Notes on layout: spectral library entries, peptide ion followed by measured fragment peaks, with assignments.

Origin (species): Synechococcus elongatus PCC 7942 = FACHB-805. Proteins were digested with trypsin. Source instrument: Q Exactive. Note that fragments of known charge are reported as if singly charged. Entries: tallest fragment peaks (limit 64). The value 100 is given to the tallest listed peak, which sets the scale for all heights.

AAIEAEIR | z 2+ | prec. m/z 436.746
110.071 2
111.081 2
111.117 17
112.087 2 imm(R-NH3)
115.087 40 a2
116.071 3
120.081 30
123.081 2
125.059 2
129.066 3
129.102 8
129.128 4
136.075 3
143.081 21 b2
143.118 1
156.113 3
157.097 2
157.133 21 int AI-CO
158.092 10 y1-NH3
169.134 2
173.092 3 int EA-CO
175.119 25 y1
183.076 5 int EA-H2O
185.128 5 int AI
193.084 15
200.104 2
201.087 5 int EA
205.097 6
207.063 3
210.026 4
211.144 3
215.140 18 int IE-CO
223.094 4
225.073 17
225.108 4
235.058 11
235.094 35
237.108 2
239.089 2
243.134 12 int IE
249.073 4
251.089 5
265.104 9
267.084 16
267.120 43
271.176 7 y2-NH3
280.128 5
288.203 43 y2
291.120 3
330.129 5 int EAE
345.223 1
375.236 2
417.244 7 y3
450.071 2
452.054 2
488.283 64 y4
502.299 2
561.300 2
599.309 11 y5-H2O
617.326 100 y5
619.110 2
674.382 5
730.409 39 y6
801.442 4 y7
Confidence: high, 99%

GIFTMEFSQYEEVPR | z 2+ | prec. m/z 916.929
120.081 100 imm(F)
121.733 6
131.082 9
135.081 10
136.076 24 imm(Y)
143.118 23 a2
147.492 5
153.871 6
163.112 20
171.113 10 b2
175.119 29 y1
210.025 26
211.008 13
249.123 22 int FT
261.089 12 int ME
272.172 66 y2
281.221 9
318.182 15 b3
349.190 28
371.244 11 y3
413.616 8
434.289 9
478.554 10
491.410 11
560.279 14
603.371 10
617.177 15
792.384 12 y6
822.408 13
1007.476 31 y8
1008.492 21
1094.517 16
1154.547 17 y9
1284.585 13
1414.634 21 y11
1753.377 11
Confidence: high, 99%

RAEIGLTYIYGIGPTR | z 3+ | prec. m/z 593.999
119.049 6
120.081 6
129.102 12
130.086 3
133.065 9
135.081 2
136.076 88 imm(Y)
140.143 4
143.118 2
147.112 3
155.081 2 int GP
157.097 2
157.109 2 y1-H2O
157.133 2
158.092 3 y1-NH3
161.096 100
163.111 6
166.965 3
171.077 3
173.128 3
175.119 12 y1
189.090 2
197.128 3
200.138 2
201.087 3 int AE
204.135 3
221.091 2 int YG
228.134 3 int GIG
237.123 2
242.187 2
249.159 5 int YI-CO
254.149 2
272.164 2 y5^2
277.155 2 int YI
285.009 3
355.069 13
356.194 2 y3-NH3
373.218 8 y3
413.215 5 y4-NH3
430.240 29 y4
470.266 2 b4
527.296 6 b5
543.324 8 y5
600.347 39 y6
612.381 3 a6
640.380 7 b6
684.360 2
685.368 4
723.412 21 b7-H2O
741.427 17 b7
763.410 47 y7
819.395 2
860.470 2
876.495 19 y8
886.469 3 b8-H2O
904.488 27 b8
906.481 2
981.499 2
989.583 6 a9
990.575 3
999.514 37
1017.575 6 b9
1018.560 3
1237.665 3 b11
Confidence: high, 99%

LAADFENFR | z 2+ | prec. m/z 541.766
110.071 5
111.044 5
112.087 3 imm(R-NH3)
113.060 5
115.087 8 int AA-CO
116.070 3
120.081 42 imm(F)
123.080 4
129.102 7
136.076 10
140.143 3
141.066 5
143.081 9 int AA
153.066 4
157.134 95 a2
158.092 4 y1-NH3
159.077 3 int AD-CO
167.107 7
175.119 29 y1
181.061 7
185.129 88 b2
187.071 6 int AD
187.144 3
198.088 9
201.124 5
211.145 3
215.139 3
217.064 11
223.096 3
225.112 5
228.055 6
229.119 4
235.108 4
245.059 8
253.143 5
255.122 13
256.166 6 b3
258.108 7 int AAD
262.085 22
267.121 4
285.131 4
295.115 4
305.160 4 y2-NH3
322.188 5 y2
345.123 4
363.133 3
389.250 14
392.146 3 int DFE
412.263 4
419.203 7 y3-NH3
436.230 22 y3
502.333 12
565.274 22 y4
649.405 30
684.428 3
712.342 64 y5
720.443 27
759.417 6
803.477 4
821.488 15
827.369 45 y6
898.406 100 y7
935.528 3
969.443 52 y8
Confidence: high, 99%

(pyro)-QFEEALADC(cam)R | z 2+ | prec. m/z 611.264
112.087 5 imm(R-NH3)
120.081 31 imm(F)
123.081 2
129.102 5
130.050 4
130.086 3
131.070 2
133.086 6
136.076 13
140.143 11
143.118 2
147.113 4
150.988 3
157.134 5 int AL-CO
158.092 5 y1-NH3
163.112 4
169.085 3
173.080 2
175.119 21 y1
178.052 2
185.129 3 int AL
185.163 2
197.130 3
199.181 3
201.087 5 int EA
210.025 5
213.087 2
215.139 27
231.113 38 a2
233.165 8
241.081 28 int EE-H2O
243.134 31
259.092 22 int EE
259.110 10 b2
261.158 3
266.113 4
279.120 5
291.119 2
295.115 2
297.133 2
312.120 10 int EEA-H2O
318.124 4 y2-NH3
330.128 13 int EEA
335.149 100 y2
355.172 3
356.218 4
360.153 6 a3
379.101 2
388.150 31 b3
450.175 21 y3
487.963 2
499.185 3 b4-H2O
517.193 25 b4
521.214 59 y4
546.286 4
559.401 2
588.231 6 b5
634.298 48 y5
705.333 33 y6
718.333 20
834.380 6 y7
865.411 19
978.491 7
979.480 6
Confidence: high, 99%